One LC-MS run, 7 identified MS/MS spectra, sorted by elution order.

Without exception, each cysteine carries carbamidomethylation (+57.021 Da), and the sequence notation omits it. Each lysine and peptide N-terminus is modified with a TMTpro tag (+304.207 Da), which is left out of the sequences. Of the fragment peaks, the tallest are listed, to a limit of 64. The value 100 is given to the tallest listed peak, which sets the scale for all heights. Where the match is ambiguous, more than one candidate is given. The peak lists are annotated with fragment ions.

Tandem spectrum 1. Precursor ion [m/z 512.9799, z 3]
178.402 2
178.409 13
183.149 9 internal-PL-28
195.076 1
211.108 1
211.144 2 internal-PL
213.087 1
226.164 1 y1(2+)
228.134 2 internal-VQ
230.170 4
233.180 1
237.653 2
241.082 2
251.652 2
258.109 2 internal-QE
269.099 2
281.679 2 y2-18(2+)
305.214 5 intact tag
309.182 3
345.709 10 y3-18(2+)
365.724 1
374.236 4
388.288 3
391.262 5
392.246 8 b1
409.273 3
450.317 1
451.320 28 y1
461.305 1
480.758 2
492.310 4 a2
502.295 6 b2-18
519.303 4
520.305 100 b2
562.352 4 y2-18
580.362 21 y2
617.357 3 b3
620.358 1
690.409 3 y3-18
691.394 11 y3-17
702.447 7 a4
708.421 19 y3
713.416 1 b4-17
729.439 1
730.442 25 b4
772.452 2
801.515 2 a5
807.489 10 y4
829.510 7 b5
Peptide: SQPLVQEK [very strong]
Monoisotopic mass: 1535.9168 Da; Explained intensity: 82%

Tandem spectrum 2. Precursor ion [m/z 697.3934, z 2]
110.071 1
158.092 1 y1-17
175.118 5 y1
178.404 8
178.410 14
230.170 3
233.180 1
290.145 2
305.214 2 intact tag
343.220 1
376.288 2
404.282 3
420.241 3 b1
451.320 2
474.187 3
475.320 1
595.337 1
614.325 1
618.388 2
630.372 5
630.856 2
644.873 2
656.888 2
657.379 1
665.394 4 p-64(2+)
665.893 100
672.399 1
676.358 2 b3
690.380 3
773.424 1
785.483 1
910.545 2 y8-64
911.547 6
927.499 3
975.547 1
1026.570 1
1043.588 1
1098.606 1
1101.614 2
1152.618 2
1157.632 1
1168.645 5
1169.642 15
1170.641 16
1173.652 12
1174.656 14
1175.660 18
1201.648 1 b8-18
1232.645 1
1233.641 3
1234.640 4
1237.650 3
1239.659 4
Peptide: DQQLM(+15.99)VALR [strong]
Monoisotopic mass: 1392.7720 Da; Explained intensity: 6%

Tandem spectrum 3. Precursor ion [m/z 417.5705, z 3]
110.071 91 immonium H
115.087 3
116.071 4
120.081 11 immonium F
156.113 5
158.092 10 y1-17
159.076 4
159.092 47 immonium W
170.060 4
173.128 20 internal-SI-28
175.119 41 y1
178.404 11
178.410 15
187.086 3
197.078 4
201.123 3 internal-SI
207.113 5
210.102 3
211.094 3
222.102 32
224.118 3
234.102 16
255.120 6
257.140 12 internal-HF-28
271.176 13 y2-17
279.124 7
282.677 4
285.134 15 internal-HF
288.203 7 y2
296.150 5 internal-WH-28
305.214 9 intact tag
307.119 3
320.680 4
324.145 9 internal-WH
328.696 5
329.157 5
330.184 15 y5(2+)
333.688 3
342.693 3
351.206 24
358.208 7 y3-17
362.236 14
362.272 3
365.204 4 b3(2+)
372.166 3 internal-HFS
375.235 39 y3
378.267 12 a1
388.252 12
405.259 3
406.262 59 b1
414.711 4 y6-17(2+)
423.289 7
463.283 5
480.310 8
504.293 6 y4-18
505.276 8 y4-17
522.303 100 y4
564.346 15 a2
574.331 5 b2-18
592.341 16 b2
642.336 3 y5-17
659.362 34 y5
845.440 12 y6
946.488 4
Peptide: TWHFSIR [very strong]
Monoisotopic mass: 1249.6892 Da; Explained intensity: 73%

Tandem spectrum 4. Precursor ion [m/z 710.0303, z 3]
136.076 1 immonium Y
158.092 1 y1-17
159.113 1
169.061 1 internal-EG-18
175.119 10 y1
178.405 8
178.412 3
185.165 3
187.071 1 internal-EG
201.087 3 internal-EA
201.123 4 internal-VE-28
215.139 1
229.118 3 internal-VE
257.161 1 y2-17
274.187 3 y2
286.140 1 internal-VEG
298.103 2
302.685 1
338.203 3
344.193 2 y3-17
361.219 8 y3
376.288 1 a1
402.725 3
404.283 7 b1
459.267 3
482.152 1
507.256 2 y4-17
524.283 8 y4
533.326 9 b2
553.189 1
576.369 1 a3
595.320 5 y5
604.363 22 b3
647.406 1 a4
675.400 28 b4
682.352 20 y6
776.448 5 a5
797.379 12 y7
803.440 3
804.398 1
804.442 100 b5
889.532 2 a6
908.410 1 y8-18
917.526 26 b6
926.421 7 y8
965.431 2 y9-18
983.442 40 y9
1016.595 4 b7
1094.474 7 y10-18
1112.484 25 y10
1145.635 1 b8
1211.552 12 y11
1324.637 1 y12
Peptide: VEAAEIVEGEDSAYSVR [very strong]
Monoisotopic mass: 2127.0656 Da; Explained intensity: 92%

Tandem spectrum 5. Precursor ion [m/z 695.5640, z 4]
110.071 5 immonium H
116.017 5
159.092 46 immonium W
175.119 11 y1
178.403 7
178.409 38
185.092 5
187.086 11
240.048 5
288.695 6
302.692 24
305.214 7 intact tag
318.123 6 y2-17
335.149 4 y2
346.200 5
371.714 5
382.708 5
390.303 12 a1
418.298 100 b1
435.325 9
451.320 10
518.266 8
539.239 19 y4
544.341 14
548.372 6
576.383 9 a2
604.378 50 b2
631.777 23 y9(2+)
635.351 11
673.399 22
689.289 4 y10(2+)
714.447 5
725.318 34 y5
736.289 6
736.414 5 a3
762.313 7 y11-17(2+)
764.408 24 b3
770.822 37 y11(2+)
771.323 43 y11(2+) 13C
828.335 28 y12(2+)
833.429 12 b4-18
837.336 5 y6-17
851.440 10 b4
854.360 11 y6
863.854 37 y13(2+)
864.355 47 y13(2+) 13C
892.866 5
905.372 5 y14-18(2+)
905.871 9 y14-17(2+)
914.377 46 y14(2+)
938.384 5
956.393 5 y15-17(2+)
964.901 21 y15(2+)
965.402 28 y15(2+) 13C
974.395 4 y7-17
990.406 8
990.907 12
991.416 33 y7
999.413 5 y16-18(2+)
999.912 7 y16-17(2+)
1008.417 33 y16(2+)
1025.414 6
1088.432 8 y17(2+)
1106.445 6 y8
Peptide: LWCSTTADYDRDHEWGFCR [very strong]
Monoisotopic mass: 2778.2240 Da; Explained intensity: 77%

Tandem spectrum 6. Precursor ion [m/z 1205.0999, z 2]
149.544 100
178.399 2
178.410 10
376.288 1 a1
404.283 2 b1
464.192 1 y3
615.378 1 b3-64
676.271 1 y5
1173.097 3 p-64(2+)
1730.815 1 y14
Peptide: VM(+15.99)QPQILEVNFNPDCER [strong]
Monoisotopic mass: 2408.1789 Da; Explained intensity: 9%

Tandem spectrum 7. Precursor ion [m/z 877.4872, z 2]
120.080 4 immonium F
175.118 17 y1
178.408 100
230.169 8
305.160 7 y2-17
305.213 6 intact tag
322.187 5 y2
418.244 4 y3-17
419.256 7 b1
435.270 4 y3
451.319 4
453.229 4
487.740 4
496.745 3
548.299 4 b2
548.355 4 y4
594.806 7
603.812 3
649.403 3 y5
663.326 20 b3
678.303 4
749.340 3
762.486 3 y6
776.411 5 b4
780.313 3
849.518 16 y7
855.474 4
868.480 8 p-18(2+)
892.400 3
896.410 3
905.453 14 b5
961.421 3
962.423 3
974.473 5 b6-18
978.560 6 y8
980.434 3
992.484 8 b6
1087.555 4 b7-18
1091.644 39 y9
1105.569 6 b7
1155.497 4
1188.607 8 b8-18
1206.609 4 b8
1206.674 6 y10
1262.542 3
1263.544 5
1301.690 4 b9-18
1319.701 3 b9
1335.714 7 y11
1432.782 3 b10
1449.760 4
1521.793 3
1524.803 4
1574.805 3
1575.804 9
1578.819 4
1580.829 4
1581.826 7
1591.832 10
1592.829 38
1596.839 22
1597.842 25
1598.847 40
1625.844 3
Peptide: NEDLESLTIIFR [very strong]
Monoisotopic mass: 1752.9583 Da; Explained intensity: 40%

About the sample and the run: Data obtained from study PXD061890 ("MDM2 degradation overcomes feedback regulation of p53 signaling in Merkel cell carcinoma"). Derived from Homo sapiens. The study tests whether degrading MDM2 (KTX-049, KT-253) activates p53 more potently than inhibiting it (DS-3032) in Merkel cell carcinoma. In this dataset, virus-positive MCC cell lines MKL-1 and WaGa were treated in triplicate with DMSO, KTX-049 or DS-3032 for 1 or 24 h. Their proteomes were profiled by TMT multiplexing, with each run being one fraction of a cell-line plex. Proteolysis: trypsin. These are HCD spectra acquired on Orbitrap Fusion Lumos.